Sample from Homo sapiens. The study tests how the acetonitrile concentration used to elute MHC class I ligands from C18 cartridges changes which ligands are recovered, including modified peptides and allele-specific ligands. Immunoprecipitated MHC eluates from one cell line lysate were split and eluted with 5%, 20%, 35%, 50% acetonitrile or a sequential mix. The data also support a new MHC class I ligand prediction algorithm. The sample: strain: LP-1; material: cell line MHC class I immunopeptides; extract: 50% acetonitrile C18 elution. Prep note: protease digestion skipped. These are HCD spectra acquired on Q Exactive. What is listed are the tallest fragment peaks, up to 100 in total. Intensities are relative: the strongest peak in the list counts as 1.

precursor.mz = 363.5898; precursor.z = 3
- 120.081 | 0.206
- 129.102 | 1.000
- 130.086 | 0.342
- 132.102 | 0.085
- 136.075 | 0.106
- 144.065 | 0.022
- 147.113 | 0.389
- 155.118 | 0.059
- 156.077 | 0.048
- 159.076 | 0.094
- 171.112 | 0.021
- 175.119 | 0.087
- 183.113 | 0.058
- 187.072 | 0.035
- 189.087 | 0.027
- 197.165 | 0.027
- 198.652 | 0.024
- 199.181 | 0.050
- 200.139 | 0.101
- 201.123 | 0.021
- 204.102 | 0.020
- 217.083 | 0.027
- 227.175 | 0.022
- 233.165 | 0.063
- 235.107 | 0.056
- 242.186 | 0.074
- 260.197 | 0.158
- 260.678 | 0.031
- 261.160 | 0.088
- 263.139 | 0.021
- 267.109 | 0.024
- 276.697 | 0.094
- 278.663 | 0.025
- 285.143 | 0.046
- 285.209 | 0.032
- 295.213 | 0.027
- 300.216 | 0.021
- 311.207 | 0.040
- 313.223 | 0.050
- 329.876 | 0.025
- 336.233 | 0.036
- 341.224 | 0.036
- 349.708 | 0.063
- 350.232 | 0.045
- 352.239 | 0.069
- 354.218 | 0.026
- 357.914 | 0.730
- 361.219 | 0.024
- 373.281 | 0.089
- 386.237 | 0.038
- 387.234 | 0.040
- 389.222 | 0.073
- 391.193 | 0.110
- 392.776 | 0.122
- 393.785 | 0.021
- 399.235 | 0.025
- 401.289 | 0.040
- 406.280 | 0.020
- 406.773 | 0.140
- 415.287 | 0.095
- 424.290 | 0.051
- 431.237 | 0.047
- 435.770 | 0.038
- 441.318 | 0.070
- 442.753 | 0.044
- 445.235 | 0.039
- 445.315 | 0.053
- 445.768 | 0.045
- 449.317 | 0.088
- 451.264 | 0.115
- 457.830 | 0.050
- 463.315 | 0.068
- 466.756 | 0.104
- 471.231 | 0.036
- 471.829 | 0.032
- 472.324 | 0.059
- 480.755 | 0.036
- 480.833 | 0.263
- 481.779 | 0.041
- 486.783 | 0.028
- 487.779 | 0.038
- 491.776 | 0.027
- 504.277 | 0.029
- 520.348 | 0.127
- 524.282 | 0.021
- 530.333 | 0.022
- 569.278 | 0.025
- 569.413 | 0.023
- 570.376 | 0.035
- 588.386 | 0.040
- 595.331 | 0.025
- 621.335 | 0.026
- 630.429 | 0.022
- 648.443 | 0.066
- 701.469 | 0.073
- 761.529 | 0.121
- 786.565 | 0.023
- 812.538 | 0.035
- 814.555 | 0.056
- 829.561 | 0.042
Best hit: KAKIKFIIK
Match confidence: very high
Runners-up: none close
Modified residues: none; Molecular formula: C54H97N13O10; Mass error: -0.5 ppm; Share of listed intensity explained: 63%; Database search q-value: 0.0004; Protein's organism: Homo sapiens; Order not fixed by the main ion series: none
Ion assignments: 120.081 = Imm-F | 129.102 = y1-H2O | 130.086 = y1-NH3 | 147.113 = y1 | 183.113 = b2-NH3 | 199.181 = int II-CO | 200.139 = b2 | 227.175 = int II | 233.165 = int FI-CO | 242.186 = y2-H2O | 260.197 = y2 | 260.678 = y4^2+ | 261.160 = int FI | 276.697 = b5-NH3^2+ | 285.209 = b5^2+ | 311.207 = b3-NH3 | 313.223 = int AKI | 350.232 = b6-NH3^2+ | 357.914 = parent-NH3^3+ | 373.281 = y3 | 406.280 = b7-H2O^2+ | 406.773 = b7-NH3^2+ | 415.287 = b7^2+ | 424.290 = b4-NH3 | 441.318 = b4 | 445.315 = y7^2+ | 463.315 = b8-NH3^2+ | 471.829 = b8^2+ | 472.324 = y8-NH3^2+ | 480.833 = y8^2+ | 520.348 = y4 | 569.413 = b5 | 648.443 = y5 | 761.529 = y6 | 812.538 = b7-NH3 | 829.561 = b7